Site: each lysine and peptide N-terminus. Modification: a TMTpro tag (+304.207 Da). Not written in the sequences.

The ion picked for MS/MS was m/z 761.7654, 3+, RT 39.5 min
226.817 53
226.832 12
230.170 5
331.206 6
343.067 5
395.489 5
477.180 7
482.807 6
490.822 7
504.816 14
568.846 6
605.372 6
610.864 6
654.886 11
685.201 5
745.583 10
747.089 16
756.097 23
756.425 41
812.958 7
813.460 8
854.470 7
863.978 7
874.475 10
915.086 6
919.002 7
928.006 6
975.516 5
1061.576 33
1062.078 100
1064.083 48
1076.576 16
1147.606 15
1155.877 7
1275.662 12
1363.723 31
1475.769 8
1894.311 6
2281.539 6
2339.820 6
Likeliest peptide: LRPHTVQTATSQTQVVGR 90%
Chemical formula: C91[13C]7H168N30[15N]2O30
Theoretical neutral mass: 2282.2780 Da
Mass error: -1.6 ppm
Explained intensity: 31%
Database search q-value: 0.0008
Observed mass: 2282.274 Da
Order taken from the database: L1-H4, T5-V6, T8-A9, S11-Q12, T13-V15, V16-R18
Annotation: 331.206 y3; 504.816 b6^2; 568.846 b7^2; 610.864 b8-17^2; 654.886 b9^2; 756.097 precursor-17^3; 756.425 precursor-17^3 isotope; 812.958 b12^2; 813.460 b12^2 isotope; 854.470 b13-18^2; 874.475 y8; 919.002 b14-17^2; 975.516 y9; 1147.606 y11; 1275.662 y12; 1475.769 y14

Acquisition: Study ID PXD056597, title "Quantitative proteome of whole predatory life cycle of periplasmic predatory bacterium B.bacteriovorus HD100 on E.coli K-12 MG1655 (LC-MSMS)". The analysed material came from Bdellovibrio bacteriovorus HD100. Sample details: strain: HD100 and K-12 MG1655; material: cell pellet; genotype: wild type; medium: Ca/HEPES buffer. The digest was prepared with trypsin. The peptides were measured on Orbitrap Fusion Lumos.